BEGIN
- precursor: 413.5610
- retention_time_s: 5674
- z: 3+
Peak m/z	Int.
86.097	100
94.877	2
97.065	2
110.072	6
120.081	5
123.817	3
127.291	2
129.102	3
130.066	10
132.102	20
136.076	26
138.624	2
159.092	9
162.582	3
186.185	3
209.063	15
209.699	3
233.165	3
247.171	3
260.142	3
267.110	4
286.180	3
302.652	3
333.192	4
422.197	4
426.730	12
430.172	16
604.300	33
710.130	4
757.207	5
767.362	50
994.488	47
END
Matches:
1) YRFHYINIL - probable
Molecular formula: C61H87N15O13
Explained intensity: 71%
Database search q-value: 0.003
Taxon: Homo sapiens
Neutral mass: 1237.661 Da
Residues the ladder does not order: Y1-H4, I6-N7
Annotation: 86.097: immonium L/I, 110.072: immonium H, 120.081: immonium F, 132.102: y1, 136.076: immonium Y, 302.652: b4 2+, 604.300: b4, 767.362: b5, 994.488: b7

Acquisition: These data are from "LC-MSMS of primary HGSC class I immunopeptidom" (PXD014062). Biological source: Homo sapiens. Sample conditions: material: ovarian tumor tissue; clinical group: high-grade serous ovarian carcinoma; extract: MHC class I immunoprecipitated peptides (W6/32). Keep in mind that nobody digested this sample with a protease before measuring it. Instrument | Q Exactive HF.